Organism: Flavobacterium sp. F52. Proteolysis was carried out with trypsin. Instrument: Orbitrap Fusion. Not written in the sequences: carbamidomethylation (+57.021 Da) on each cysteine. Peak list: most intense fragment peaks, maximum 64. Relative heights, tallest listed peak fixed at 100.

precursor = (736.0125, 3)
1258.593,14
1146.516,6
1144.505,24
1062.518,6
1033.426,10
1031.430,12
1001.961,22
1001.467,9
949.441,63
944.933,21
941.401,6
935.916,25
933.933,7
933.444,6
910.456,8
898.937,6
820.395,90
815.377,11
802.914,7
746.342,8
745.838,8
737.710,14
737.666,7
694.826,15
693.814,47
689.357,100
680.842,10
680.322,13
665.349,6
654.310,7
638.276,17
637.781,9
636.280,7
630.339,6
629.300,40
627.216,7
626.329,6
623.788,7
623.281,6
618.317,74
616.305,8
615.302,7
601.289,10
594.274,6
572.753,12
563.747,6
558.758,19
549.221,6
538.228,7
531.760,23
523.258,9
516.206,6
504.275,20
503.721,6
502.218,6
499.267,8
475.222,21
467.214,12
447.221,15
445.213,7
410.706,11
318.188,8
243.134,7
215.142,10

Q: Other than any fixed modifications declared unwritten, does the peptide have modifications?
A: No modification to report.

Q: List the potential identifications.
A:
1. GFIEMNHDSILEMANELSR (99%)

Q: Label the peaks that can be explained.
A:
| m/z | ion |
|---|---|
| 243.134 | int(IE) |
| 410.706 | y7^2 |
| 447.221 | b4 |
| 475.222 | y8^2 |
| 504.275 | y4 |
| 516.206 | b9^2 |
| 523.258 | y9-NH3^2 |
| 531.760 | y9^2 |
| 563.747 | b10-H2O^2 |
| 572.753 | b10^2 |
| 601.289 | y5-NH3 |
| 618.317 | y5 |
| 629.300 | b11^2 |
| 680.322 | y12-H2O^2 |
| 689.357 | y6 |
| 693.814 | b12^2 |
| 820.395 | y7 |
| 935.916 | y16-H2O^2 |
| 944.933 | y16^2 |
| 949.441 | y8 |
| 1001.467 | y17^2 |
| 1031.430 | b9 |
| 1062.518 | y9 |
| 1144.505 | b10 |

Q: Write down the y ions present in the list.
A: y4, y5, y6, y7, y8, y9, y16 and y17.

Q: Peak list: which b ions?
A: b4, b9, b10, b11 and b12.